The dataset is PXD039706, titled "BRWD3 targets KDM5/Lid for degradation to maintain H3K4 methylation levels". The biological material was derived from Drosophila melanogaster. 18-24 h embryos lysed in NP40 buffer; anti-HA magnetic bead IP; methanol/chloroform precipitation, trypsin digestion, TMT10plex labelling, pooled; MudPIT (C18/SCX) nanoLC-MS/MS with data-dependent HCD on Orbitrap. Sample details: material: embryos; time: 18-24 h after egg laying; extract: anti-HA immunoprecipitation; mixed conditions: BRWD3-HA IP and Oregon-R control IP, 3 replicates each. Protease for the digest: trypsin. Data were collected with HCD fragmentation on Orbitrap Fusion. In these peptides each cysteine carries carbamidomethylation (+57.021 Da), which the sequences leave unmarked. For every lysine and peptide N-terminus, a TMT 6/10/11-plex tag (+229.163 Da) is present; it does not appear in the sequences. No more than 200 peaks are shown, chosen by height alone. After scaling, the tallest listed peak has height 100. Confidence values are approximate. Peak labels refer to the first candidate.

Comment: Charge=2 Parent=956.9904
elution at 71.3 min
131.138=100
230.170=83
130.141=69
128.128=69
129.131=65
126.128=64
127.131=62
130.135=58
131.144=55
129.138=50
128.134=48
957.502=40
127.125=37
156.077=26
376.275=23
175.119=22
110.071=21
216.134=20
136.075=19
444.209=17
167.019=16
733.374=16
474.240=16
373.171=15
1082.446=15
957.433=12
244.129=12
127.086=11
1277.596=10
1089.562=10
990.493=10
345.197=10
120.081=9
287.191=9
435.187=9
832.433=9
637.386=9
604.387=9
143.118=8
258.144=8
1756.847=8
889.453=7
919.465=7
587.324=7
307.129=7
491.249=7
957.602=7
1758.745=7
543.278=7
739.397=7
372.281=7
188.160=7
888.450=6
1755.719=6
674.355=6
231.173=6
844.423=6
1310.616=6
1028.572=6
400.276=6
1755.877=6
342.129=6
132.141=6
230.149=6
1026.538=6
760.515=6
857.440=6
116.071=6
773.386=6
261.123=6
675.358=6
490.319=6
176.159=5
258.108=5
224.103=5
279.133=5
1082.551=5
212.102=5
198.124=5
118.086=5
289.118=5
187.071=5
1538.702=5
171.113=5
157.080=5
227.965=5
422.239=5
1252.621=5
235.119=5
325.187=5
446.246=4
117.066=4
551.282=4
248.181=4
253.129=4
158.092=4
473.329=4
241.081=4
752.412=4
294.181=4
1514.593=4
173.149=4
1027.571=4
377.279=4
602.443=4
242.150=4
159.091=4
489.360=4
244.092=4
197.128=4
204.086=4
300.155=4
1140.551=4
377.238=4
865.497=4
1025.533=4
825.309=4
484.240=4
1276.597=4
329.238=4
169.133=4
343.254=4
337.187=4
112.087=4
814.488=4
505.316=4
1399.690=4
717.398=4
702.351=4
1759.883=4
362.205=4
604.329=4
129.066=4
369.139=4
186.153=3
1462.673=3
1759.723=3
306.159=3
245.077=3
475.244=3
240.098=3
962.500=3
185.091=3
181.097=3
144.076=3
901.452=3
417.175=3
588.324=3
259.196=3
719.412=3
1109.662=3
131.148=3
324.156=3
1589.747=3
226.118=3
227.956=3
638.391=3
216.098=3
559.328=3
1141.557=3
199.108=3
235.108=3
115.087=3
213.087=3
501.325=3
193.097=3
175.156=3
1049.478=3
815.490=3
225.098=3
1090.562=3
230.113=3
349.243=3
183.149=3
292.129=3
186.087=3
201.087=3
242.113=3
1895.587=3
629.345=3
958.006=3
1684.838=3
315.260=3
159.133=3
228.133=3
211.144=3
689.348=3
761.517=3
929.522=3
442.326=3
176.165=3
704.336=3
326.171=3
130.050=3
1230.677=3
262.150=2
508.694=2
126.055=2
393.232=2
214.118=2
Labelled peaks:
ion	m/z
y1	376.275
y2	490.319
y3	637.386
y4	752.412
y5	865.497
y6	1025.533
y7	1140.551
b1	345.197
b2	474.240
b3	587.324
b4	674.355
b6	888.450
b9	1276.597
a2	446.246
a3	559.328
immonium F	120.081
intact tag	230.170
reporter ion	126.128
reporter ion	127.125
reporter ion	127.131
reporter ion	128.128
reporter ion	128.134
reporter ion	129.131
reporter ion	129.138
reporter ion	130.135
reporter ion	130.141
reporter ion	131.138
reporter ion	131.144
reporter ion	131.148
reporter ion isotope	132.141
intact tag isotope	231.173
y1 isotope	377.279
b2 isotope	475.244
b3 isotope	588.324
y3 isotope	638.391
b4 isotope	675.358
b6 isotope	889.453
y7 isotope	1141.557
Leading candidate: DEISVDCLDFNK (very likely)
Bonds covered: 11 of 11 | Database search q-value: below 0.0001 | Measured neutral mass: 1911.966 Da